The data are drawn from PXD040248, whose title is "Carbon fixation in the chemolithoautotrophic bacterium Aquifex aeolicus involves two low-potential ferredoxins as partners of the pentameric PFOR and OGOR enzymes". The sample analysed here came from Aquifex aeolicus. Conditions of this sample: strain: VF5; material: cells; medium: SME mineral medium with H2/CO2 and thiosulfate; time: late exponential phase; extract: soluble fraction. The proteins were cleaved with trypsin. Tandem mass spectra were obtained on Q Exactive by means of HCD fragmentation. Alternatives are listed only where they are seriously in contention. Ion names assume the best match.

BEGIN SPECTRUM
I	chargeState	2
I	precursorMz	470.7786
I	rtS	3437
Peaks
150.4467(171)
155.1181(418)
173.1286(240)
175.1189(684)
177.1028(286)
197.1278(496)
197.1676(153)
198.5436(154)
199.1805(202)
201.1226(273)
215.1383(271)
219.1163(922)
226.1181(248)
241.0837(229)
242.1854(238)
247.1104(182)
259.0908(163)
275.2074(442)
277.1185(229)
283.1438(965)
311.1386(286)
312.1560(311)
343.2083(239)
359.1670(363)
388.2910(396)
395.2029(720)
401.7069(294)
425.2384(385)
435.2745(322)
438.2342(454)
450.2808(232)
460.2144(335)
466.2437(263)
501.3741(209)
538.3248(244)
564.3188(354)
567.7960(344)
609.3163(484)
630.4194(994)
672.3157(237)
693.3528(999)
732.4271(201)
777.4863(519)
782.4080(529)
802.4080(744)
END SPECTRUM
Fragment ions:
* 275.2074 = y2
* 283.1438 = a2
* 311.1386 = b2
* 388.2910 = y3
* 501.3741 = y4
* 630.4194 = y5
* 777.4863 = y6
Putative peptide: YFEIIKK
Probability correct: 75%
Other possibilities: YFEILKK (confidence 25%)